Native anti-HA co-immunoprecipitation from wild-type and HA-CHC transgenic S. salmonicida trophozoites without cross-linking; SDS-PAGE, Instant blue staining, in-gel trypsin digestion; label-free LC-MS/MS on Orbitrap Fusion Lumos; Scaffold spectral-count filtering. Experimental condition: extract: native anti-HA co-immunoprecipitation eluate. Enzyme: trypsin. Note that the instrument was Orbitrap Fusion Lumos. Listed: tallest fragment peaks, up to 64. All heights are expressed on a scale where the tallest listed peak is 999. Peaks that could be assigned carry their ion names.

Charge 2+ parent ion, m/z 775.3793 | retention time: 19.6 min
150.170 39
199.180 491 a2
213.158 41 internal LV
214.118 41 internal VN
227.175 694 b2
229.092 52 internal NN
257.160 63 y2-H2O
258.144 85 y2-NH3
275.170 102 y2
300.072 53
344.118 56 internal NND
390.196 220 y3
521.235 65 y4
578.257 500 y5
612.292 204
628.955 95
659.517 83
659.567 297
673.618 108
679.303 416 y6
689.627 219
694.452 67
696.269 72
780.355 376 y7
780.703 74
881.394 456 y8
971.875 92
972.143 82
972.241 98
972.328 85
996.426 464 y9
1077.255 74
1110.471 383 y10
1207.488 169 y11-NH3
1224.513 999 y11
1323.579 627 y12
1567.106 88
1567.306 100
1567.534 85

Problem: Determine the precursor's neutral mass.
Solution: 1548.744 Da, found by subtracting 1.00728 from the m/z and multiplying the difference by 2.

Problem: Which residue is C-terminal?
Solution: Lysine, written K.

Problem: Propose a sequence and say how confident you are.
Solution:
* ILVNNDTTTGMDQK (confidence 99%)

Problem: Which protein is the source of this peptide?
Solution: Importin beta-3 subunit (SS50377_15117, V6LKJ9), residues 190 to 203.

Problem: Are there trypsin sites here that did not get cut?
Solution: No.